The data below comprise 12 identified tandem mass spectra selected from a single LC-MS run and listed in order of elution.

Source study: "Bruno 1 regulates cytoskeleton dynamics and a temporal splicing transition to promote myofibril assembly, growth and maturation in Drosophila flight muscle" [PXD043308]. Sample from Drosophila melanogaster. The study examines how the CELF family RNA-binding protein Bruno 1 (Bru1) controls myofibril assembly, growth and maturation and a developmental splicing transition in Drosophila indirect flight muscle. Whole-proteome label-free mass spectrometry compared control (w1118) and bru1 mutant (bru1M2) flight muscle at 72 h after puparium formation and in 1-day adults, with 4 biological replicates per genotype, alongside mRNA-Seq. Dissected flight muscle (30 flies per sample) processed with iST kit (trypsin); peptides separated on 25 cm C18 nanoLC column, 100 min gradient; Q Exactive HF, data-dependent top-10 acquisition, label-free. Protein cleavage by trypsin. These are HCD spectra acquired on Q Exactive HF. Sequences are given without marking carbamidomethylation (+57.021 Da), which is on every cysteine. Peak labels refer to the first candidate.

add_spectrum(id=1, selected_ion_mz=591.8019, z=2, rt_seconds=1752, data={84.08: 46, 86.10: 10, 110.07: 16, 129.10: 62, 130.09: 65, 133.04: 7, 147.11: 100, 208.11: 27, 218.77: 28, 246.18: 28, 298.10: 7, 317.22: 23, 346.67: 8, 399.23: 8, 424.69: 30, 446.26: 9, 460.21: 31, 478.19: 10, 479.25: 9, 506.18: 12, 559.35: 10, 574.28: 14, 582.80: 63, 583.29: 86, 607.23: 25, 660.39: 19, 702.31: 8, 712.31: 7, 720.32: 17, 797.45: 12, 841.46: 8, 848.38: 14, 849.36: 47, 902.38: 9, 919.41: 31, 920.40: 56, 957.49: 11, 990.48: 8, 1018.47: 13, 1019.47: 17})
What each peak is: Imm-K-NH3 = 84.08 | Imm-L/I = 86.10 | Imm-H = 110.07 | y1-H2O = 129.10 | y1-NH3 = 130.09 | Imm-C(cam) = 133.04 | y1 = 147.11 | b2-H2O = 208.11 | y2 = 246.18 | int(CH) = 298.10 | y3 = 317.22 | y7++ = 399.23 | b7-H2O++ = 424.69 | y4 = 446.26 | b8-H2O++ = 460.21 | b4-NH3 = 506.18 | y5 = 559.35 | prec-H2O++ = 582.80 | prec-NH3++ = 583.29 | b5-NH3 = 607.23 | y6 = 660.39 | b6-NH3 = 720.32 | y7 = 797.45 | b7-H2O = 848.38 | b7-NH3 = 849.36 | b8-H2O = 919.41 | b8-NH3 = 920.40 | y8 = 957.49 | b9-H2O = 1018.47 | b9-NH3 = 1019.47
Likeliest peptide: QPCHTLEAVK
Estimated confidence: almost certain, 99%
Organism: Drosophila melanogaster

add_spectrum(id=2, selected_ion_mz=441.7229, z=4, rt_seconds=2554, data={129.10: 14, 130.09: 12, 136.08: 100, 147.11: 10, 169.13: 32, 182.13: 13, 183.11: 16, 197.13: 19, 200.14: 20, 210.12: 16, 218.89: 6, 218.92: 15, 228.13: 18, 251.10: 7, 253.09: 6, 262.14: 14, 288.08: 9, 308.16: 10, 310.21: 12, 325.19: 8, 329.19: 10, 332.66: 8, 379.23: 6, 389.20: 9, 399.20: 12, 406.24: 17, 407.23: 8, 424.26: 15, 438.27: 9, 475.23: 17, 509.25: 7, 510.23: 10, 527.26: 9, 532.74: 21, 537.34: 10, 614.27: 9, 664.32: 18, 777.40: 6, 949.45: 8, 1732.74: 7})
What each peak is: y1-H2O = 129.10 | y1-NH3 = 130.09 | Imm-Y = 136.08 | y1 = 147.11 | int(VP-CO) = 169.13 | int(VP) = 197.13 | a2 = 200.14 | b2-H2O = 210.12 | b2 = 228.13 | int(HD) = 253.09 | y2 = 262.14 | int(DGD) = 288.08 | b3-NH3 = 308.16 | int(PVL) = 310.21 | b3 = 325.19 | y5++ = 332.66 | y6++ = 389.20 | y3 = 399.20 | b4-H2O = 406.24 | b4-NH3 = 407.23 | b4 = 424.26 | y8++ = 475.23 | y4-H2O = 509.25 | y4-NH3 = 510.23 | y4 = 527.26 | y9++ = 532.74 | b5 = 537.34 | y10++ = 614.27 | y5 = 664.32 | y6 = 777.40 | y8 = 949.45
Likeliest peptide: QVPVLYDGDLHQHDK
Estimated confidence: almost certain, 99%
Organism: Drosophila melanogaster

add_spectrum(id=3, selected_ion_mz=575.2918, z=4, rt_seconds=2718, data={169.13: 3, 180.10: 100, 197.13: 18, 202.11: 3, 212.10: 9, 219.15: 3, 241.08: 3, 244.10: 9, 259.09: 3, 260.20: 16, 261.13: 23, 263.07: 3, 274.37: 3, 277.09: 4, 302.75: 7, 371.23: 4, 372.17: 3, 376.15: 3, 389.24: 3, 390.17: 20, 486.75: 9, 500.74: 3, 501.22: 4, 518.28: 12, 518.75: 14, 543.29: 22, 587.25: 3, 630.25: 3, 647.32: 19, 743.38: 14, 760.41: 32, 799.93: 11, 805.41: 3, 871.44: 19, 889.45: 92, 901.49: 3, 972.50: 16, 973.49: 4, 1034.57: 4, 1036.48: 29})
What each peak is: b2-CH4SO = 197.13 | b2 = 261.13 | b3 = 376.15 | b5 = 587.25 | y13++ = 743.38 | y14++ = 799.93 | y9 = 1034.57
Likeliest peptide: IM(ox)DPNIIGQEHYNVARGVQK
Estimated confidence: highly likely, 90%
Probable co-eluting peptide: IM(ox)ELEEELK (2+, m/z 575.29): y2 = 260.20 | y3 = 389.24 | b3 = 390.17 | y4 = 518.28 | y5 = 647.32 | y6 = 760.41 | y7 = 889.45 | y8 = 1036.48

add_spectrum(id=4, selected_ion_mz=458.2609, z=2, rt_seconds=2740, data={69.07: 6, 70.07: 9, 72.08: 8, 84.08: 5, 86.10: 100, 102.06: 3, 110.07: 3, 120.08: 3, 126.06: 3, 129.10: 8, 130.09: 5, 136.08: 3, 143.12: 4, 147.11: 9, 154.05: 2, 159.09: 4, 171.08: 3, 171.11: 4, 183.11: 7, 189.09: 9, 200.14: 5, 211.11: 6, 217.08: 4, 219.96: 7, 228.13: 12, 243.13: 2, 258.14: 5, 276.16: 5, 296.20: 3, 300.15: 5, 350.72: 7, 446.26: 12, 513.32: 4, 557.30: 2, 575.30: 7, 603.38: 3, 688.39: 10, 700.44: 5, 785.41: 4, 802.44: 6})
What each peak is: Imm-K-NH3 = 84.08 | Imm-L/I = 86.10 | Imm-E = 102.06 | y1-H2O = 129.10 | y1-NH3 = 130.09 | int(GL-CO) = 143.12 | y1 = 147.11 | int(GL) = 171.11 | a2 = 200.14 | b2-NH3 = 211.11 | b2 = 228.13 | int(LE) = 243.13 | y2-H2O = 258.14 | y2 = 276.16 | int(LEG) = 300.15 | y4 = 446.26 | y5-H2O = 557.30 | y5 = 575.30 | y6 = 688.39 | y7-NH3 = 785.41 | y7 = 802.44
Likeliest peptide: INLEGLEK
Estimated confidence: almost certain, 99%

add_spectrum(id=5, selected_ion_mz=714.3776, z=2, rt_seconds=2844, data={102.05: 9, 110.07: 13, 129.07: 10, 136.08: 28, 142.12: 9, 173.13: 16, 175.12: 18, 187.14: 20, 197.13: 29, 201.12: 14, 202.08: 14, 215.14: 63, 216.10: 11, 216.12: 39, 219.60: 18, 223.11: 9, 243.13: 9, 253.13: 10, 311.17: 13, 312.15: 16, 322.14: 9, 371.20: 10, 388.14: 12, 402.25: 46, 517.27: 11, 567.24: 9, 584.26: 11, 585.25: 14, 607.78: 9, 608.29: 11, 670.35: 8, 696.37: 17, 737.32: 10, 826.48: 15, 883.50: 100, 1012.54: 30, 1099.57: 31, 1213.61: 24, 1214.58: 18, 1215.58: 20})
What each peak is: Imm-E = 102.05 | y1 = 175.12 | a2 = 187.14 | b2-H2O = 197.13 | int(NS) = 202.08 | b2 = 215.14 | int(TN) = 216.10 | b3-H2O = 311.17 | b3-NH3 = 312.15 | int(NSEG) = 388.14 | y3 = 402.25 | y4 = 517.27 | b6-H2O = 584.26 | b6-NH3 = 585.25 | y6-NH3 = 696.37 | y7 = 826.48 | y8 = 883.50 | y9 = 1012.54 | y10 = 1099.57 | y11 = 1213.61
Likeliest peptide: LTNSEGIPVDNLR
Estimated confidence: almost certain, 99%
Organism: Drosophila melanogaster

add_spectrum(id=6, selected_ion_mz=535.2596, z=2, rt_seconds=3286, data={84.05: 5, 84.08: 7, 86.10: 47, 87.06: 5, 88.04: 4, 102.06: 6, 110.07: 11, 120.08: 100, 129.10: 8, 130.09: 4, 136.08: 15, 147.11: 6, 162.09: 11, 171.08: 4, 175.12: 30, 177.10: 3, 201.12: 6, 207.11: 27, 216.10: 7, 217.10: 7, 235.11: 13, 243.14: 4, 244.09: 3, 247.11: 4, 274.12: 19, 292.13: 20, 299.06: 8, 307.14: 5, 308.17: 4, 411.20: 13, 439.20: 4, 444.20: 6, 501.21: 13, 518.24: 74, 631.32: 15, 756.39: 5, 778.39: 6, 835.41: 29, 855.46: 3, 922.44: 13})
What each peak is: Imm-L/I = 86.10 | Imm-D = 88.04 | Imm-F = 120.08 | y1 = 175.12 | a2 = 207.11 | b2-H2O = 217.10 | b2 = 235.11 | b3-H2O = 274.12 | b3 = 292.13 | a4 = 411.20 | b4 = 439.20 | y4-NH3 = 501.21 | y4 = 518.24 | y5 = 631.32 | y6 = 778.39 | y7 = 835.41 | y8 = 922.44
Likeliest peptide: FSGFIPMDR
Estimated confidence: almost certain, 99%

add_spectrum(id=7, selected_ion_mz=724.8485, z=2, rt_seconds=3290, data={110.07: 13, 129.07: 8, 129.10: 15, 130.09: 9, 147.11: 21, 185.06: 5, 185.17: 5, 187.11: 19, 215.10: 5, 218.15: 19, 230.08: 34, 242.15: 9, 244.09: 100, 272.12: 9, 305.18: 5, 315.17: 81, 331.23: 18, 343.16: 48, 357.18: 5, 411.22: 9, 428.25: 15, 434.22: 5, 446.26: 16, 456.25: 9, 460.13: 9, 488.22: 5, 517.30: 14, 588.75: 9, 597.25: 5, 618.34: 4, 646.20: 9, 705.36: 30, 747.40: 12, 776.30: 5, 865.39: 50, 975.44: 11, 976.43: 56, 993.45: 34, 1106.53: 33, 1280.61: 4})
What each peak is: b2 = 129.07 | y1-H2O = 129.10 | y1-NH3 = 130.09 | y1 = 147.11 | int(DV-CO) = 187.11 | int(DV) = 215.10 | y2 = 218.15 | int(IQ) = 242.15 | b3 = 244.09 | int(GDV) = 272.12 | a4 = 315.17 | y3 = 331.23 | b4 = 343.16 | y4-H2O = 428.25 | y4 = 446.26 | b5 = 456.25 | y9-H2O++ = 488.22 | y5 = 517.30 | y7 = 705.36 | y8 = 865.39 | y9-H2O = 975.44 | y9-NH3 = 976.43 | y9 = 993.45 | y10 = 1106.53
Likeliest peptide: AGDVIQCGMADLAK
Estimated confidence: almost certain, 99%

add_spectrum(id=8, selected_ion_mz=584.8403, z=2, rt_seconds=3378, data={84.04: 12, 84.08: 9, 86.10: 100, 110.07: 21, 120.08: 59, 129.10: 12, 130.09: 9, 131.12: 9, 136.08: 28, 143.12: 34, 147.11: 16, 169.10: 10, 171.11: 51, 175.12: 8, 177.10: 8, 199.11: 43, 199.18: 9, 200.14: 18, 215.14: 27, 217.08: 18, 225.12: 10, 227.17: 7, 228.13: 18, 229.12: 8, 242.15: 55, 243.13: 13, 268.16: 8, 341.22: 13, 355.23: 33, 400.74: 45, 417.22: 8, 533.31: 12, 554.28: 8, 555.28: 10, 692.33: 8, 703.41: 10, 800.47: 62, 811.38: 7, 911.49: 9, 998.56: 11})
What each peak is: Imm-K-NH3 = 84.08 | Imm-L/I = 86.10 | y1-H2O = 129.10 | y1-NH3 = 130.09 | a2 = 143.12 | y1 = 147.11 | int(PA) = 169.10 | b2 = 171.11 | int(PT) = 199.11 | b3 = 268.16 | y7++ = 400.74 | y4 = 533.31 | y6 = 703.41 | y7 = 800.47 | y9 = 998.56
Likeliest peptide: GLPTPAVTWVK
Estimated confidence: almost certain, 99%
Organism: Drosophila melanogaster

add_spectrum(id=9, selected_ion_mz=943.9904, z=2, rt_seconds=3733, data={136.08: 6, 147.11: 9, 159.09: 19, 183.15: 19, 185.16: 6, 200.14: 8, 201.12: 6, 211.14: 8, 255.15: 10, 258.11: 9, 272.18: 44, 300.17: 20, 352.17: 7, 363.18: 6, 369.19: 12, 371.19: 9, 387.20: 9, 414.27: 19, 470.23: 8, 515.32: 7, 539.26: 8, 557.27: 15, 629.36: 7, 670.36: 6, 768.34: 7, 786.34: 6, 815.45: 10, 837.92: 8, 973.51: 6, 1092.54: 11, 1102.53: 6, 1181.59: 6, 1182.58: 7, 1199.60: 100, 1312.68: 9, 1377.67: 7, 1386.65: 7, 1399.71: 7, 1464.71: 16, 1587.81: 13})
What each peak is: y1 = 147.11 | Imm-W = 159.09 | int(IP-CO) = 183.15 | y2-NH3 = 201.12 | int(IP) = 211.14 | a2 = 272.18 | b2 = 300.17 | b3-H2O = 369.19 | b3 = 387.20 | y4 = 414.27 | y5 = 515.32 | b5-H2O = 557.27 | y6 = 629.36 | b6-H2O = 670.36 | y7 = 815.45 | y9 = 973.51 | y11-H2O = 1181.59 | y11-NH3 = 1182.58 | y11 = 1199.60 | y12 = 1312.68 | y13 = 1399.71 | y15 = 1587.81
Likeliest peptide: WISTSIPESAWNTPVAK
Estimated confidence: almost certain, 99%

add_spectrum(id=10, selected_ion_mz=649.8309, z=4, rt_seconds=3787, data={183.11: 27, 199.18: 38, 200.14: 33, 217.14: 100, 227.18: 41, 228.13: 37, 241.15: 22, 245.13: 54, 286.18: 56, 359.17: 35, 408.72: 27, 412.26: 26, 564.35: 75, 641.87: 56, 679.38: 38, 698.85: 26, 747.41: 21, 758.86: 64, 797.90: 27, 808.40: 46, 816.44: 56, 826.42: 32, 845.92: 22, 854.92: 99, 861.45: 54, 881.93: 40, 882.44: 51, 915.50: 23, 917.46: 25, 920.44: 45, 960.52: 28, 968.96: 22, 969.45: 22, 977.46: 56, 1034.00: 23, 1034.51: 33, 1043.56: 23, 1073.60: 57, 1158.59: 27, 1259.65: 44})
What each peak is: int(IL-CO) = 199.18 | int(LN-CO) = 200.14 | int(LM-CO) = 217.14 | int(IL) = 227.18 | int(LN) = 228.13 | int(LM) = 245.13 | b3 = 286.18 | int(MLN) = 359.17 | y6++ = 408.72 | y4 = 564.35 | y5 = 679.38 | y11++ = 698.85 | y13++ = 797.90 | y6 = 816.44 | y14++ = 826.42 | y15-H2O++ = 845.92 | y15++ = 854.92 | b17-H2O++ = 881.93 | b17-H2O++ 13C = 882.44 | y7 = 915.50 | y16++ = 920.44 | y17-NH3++ = 968.96 | y17++ = 977.46 | y18++ = 1034.00 | y18++ 13C = 1034.51 | y8 = 1043.56 | y9 = 1158.59 | y10 = 1259.65
Likeliest peptide: TAILMLNMGGPTHTDQVHDYLLR
Estimated confidence: almost certain, 99%
Organism: Drosophila melanogaster

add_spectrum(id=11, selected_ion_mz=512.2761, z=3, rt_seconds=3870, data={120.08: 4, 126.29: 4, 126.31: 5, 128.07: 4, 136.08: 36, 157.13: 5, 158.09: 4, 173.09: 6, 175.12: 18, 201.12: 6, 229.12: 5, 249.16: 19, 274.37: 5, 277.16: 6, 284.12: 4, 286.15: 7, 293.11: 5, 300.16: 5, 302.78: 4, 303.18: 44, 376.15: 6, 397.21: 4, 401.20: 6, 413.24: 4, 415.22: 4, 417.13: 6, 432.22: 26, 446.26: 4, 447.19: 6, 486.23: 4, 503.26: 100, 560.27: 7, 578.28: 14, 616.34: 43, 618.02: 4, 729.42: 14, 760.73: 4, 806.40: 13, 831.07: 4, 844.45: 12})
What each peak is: Imm-Y = 136.08 | y1-NH3 = 158.09 | int(TA) = 173.09 | y1 = 175.12 | int(LD-CO) = 201.12 | int(LD) = 229.12 | a2 = 249.16 | b2 = 277.16 | y2-NH3 = 286.15 | int(YE) = 293.11 | y5-NH3++ = 300.16 | y2 = 303.18 | int(TALD) = 401.20 | int(ALDL) = 413.24 | y3 = 432.22 | y4-NH3 = 486.23 | y4 = 503.26 | b5-H2O = 560.27 | b5 = 578.28 | y5 = 616.34 | y6 = 729.42 | b7 = 806.40 | y7 = 844.45
Likeliest peptide: IYETALDLLAEQR
Estimated confidence: almost certain, 99%
Organism: Drosophila melanogaster

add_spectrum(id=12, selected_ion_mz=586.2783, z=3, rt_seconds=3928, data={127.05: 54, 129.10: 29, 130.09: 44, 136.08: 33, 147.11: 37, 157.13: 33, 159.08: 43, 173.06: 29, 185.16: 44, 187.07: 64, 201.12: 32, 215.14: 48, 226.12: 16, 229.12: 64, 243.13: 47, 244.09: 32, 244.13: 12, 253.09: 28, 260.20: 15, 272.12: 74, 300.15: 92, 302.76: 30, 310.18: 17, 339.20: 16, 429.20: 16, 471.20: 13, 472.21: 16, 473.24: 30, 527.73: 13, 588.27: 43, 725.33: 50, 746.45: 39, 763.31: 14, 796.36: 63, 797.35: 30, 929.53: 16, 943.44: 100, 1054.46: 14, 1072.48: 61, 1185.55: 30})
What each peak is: y1-H2O = 129.10 | y1-NH3 = 130.09 | Imm-Y = 136.08 | y1 = 147.11 | int(DA-CO) = 159.08 | b2 = 173.06 | int(DA) = 187.07 | int(ID-CO) = 201.12 | int(LE-CO) = 215.14 | int(ID) = 229.12 | int(LE) = 243.13 | a3 = 244.13 | int(HD) = 253.09 | b3 = 272.12 | int(IDA) = 300.15 | y2 = 310.18 | int(DALE) = 429.20 | int(FAHD) = 471.20 | y7++ = 472.21 | y3 = 473.24 | y8-H2O++ = 527.73 | y4 = 588.27 | y5 = 725.33 | y6 = 796.36 | y7 = 943.44 | y8-H2O = 1054.46 | y8 = 1072.48 | y9 = 1185.55
Likeliest peptide: GDVIDALEFAHDYYK as its M+1 isotope
Estimated confidence: highly likely, 90%